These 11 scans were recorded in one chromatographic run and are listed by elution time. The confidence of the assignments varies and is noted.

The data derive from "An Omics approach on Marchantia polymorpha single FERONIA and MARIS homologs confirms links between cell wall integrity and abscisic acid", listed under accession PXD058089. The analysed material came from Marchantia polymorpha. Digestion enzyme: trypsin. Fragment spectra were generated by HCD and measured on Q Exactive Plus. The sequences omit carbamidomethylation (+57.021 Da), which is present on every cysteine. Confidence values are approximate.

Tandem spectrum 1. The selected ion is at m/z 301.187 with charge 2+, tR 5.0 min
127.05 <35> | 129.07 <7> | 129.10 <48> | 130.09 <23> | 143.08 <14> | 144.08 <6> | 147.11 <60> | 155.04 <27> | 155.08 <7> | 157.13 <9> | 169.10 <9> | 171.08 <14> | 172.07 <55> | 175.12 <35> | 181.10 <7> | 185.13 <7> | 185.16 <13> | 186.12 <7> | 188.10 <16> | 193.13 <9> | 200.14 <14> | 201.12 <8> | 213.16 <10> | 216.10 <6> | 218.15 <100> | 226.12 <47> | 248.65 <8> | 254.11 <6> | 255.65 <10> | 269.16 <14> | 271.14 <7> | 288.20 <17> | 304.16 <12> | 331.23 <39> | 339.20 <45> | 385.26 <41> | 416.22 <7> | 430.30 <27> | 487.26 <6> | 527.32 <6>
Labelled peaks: nothing assigned
Match: no peptide assigned

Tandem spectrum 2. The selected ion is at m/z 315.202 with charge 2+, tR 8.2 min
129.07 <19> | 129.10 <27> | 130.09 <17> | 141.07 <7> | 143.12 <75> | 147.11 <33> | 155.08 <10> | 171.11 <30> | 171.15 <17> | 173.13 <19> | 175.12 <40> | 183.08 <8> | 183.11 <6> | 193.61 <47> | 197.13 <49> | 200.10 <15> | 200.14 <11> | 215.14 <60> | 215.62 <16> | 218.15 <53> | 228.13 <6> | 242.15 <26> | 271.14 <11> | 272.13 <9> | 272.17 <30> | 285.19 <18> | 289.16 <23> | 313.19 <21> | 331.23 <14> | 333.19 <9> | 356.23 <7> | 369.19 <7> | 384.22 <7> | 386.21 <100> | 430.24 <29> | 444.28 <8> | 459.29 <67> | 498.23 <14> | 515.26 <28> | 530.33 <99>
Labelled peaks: 129.10 y1-H2O | 130.09 y1-NH3 | 143.12 a2 | 147.11 y1 | 171.11 b2 | 200.10 internal-AGA | 200.14 a3 | 218.15 y2 | 228.13 b3 | 242.15 internal-GAI | 313.19 internal-AGAI | 331.23 y3 | 459.29 y5 | 530.33 y6
Match: VAGAIAK [0.95]
Formula: C28H52N8O8
Protein's organism: Marchantia polymorpha
Order taken from the database: none

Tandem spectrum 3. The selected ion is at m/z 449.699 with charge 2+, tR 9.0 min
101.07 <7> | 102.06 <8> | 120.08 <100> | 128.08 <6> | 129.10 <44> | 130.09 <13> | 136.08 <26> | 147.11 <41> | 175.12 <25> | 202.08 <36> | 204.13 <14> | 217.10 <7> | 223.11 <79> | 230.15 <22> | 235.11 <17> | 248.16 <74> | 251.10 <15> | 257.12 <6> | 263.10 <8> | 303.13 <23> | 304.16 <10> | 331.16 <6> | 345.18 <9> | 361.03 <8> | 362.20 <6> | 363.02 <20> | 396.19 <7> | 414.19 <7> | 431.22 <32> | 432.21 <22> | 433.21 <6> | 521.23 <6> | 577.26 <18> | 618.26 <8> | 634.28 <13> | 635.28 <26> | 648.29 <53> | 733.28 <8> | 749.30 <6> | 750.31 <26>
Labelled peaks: 102.06 imm. E | 136.08 imm. Y | 175.12 y1 | 223.11 a2 | 251.10 b2 | 304.16 y2 | 577.26 y5 | 648.29 y6
Match: SYAGESER [0.60] / something unlisted [0.40]

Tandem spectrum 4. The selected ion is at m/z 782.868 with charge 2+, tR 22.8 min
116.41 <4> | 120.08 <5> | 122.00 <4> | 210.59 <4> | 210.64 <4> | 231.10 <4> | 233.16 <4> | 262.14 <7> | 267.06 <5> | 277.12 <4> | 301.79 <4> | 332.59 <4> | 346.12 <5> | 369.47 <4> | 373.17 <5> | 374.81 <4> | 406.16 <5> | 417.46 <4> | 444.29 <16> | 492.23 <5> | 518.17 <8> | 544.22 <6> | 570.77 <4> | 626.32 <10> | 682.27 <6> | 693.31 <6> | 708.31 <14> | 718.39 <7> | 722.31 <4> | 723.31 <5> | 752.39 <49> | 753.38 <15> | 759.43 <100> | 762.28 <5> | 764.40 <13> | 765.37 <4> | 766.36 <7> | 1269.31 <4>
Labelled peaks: nothing assigned
Match: unassigned

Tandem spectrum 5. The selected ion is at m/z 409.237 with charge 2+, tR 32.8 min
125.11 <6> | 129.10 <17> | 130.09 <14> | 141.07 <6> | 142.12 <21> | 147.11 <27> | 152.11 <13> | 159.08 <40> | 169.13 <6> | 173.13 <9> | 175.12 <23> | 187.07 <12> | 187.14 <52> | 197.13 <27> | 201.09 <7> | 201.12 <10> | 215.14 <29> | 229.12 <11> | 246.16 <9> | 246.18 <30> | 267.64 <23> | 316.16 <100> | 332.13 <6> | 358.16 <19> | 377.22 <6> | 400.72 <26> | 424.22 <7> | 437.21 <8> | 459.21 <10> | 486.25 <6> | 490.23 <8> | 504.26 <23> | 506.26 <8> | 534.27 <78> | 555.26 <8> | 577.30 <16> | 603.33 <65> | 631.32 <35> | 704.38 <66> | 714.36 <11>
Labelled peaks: 129.10 y1-H2O | 130.09 y1-NH3 | 147.11 y1 | 173.13 internal-TV-CO | 187.14 a2 | 197.13 b2-H2O | 201.12 internal-TV | 215.14 b2 | 229.12 internal-VE | 246.18 y2 | 358.16 internal-VEE | 400.72 precursor-NH3++ | 459.21 internal-TVEE | 486.25 y4-H2O | 504.26 y4 | 603.33 y5 | 704.38 y6
Match: LTVEEVK [0.90]
Formula: C36H64N8O13
Protein's organism: Marchantia polymorpha
Order taken from the database: none

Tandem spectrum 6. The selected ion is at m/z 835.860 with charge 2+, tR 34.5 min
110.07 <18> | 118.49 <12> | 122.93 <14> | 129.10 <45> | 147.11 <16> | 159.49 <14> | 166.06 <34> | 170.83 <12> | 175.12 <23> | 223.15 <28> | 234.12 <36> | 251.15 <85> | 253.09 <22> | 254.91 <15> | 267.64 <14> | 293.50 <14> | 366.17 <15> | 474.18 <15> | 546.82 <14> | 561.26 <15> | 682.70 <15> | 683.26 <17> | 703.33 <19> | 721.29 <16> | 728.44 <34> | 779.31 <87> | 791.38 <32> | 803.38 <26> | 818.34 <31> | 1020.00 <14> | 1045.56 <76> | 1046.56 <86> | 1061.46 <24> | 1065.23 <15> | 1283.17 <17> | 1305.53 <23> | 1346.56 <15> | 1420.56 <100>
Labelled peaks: 110.07 imm. H | 175.12 y1 | 223.15 a2 | 251.15 b2 | 253.09 internal-HD | 366.17 b3 | 561.26 y4 | 721.29 b6-H2O | 779.31 y12++ | 803.38 y6 | 1061.46 y8 | 1305.53 y10 | 1420.56 y11
Match: LHDEDEELEQEER [0.98]
Formula: C67H103N19O31
Protein's organism: Marchantia polymorpha
Order taken from the database: E4-D5, L8-E9, Q10-E12

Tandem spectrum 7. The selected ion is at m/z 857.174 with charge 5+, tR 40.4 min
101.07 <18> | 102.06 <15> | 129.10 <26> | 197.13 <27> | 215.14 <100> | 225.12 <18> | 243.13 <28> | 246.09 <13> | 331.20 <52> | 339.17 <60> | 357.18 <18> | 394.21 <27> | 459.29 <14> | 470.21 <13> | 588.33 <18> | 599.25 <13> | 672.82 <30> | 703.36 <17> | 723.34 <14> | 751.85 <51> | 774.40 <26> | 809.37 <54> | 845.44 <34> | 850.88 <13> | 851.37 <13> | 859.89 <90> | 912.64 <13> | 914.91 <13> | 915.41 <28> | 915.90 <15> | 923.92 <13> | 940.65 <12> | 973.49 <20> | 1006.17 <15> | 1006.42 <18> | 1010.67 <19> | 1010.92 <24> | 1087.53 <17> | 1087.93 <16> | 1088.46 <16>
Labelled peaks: nothing assigned
Match: no peptide assigned

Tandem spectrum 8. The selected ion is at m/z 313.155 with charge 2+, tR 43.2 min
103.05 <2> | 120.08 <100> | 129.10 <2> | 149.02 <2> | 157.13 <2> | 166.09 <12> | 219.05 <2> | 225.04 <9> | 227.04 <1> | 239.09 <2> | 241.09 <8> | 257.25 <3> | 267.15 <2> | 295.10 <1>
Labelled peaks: nothing assigned
Match: no reliable match

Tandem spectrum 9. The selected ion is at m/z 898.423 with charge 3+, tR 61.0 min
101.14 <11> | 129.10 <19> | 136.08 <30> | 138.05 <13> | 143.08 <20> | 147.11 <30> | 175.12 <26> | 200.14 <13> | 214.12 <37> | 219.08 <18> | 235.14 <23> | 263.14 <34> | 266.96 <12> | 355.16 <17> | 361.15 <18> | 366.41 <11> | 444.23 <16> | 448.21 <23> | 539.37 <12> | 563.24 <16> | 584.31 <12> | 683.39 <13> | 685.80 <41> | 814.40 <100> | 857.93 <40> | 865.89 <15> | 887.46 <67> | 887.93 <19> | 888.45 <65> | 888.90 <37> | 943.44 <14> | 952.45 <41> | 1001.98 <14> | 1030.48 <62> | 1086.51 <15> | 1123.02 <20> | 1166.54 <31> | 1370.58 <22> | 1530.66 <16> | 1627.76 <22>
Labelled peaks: nothing assigned
Match: unidentified

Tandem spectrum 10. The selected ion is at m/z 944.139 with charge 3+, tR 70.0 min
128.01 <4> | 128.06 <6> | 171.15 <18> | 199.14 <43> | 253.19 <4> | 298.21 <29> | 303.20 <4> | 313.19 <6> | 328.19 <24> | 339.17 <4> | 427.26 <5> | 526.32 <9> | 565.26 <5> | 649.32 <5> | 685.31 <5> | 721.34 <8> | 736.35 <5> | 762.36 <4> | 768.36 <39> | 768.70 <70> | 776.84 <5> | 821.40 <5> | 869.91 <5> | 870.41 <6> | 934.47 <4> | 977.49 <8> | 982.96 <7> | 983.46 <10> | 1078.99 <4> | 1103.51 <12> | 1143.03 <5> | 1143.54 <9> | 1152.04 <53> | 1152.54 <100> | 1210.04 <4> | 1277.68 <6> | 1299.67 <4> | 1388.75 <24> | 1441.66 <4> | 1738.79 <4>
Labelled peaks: nothing assigned
Match: no confident match

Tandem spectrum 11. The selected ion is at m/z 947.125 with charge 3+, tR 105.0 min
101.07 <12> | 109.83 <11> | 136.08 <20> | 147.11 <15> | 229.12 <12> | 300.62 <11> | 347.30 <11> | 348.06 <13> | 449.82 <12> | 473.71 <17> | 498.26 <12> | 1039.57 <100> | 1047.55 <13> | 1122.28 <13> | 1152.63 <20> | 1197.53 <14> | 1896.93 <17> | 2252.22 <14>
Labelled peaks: nothing assigned
Match: unknown